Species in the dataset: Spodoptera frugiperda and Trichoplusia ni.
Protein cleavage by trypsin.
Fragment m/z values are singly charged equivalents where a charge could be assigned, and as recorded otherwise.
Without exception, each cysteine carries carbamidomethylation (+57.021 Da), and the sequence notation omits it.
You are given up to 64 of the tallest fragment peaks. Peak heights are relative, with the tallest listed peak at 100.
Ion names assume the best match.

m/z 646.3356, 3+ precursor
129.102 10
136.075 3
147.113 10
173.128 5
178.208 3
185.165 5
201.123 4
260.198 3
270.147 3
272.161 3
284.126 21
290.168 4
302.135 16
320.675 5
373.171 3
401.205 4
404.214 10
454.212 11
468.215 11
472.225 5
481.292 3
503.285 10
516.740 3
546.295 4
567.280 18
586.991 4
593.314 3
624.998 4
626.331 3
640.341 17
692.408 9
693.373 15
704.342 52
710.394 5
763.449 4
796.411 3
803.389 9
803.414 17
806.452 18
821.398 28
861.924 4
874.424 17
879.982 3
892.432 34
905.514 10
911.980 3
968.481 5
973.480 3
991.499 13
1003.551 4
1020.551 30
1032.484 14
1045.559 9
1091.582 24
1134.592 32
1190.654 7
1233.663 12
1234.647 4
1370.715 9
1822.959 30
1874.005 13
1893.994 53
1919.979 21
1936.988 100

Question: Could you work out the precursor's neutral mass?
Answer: The neutral mass is 1935.985 Da, from (m/z − 1.00728) × 3.

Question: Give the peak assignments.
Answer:
147.113 y1 +K
468.215 y4 +SM[Oxidation]S
567.280 y5 +V
704.342 y6 +H
803.414 y7 +V
1032.484 y9 +ND
516.740 y9²⁺
1822.959 y16
911.980 y16²⁺
481.292 b4
693.373 b6 +PD
806.452 b7 +L
905.514 b8 +V
1134.592 b10 +ND
1233.663 b11 +V
1370.715 b12 +H
129.102 y1-H2O
404.214 y4-CH4SO
503.285 y5-CH4SO
968.481 y9-CH4SO
879.982 y16-CH4SO²⁺
640.341 precursor-H2O³⁺
1936.988 precursor
692.408 int PIRPDL

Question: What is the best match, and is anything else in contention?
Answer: [Carbamyl]-APIRPDLVNDVHVSM[Oxidation]SK (85%) / another sequence or form (15%)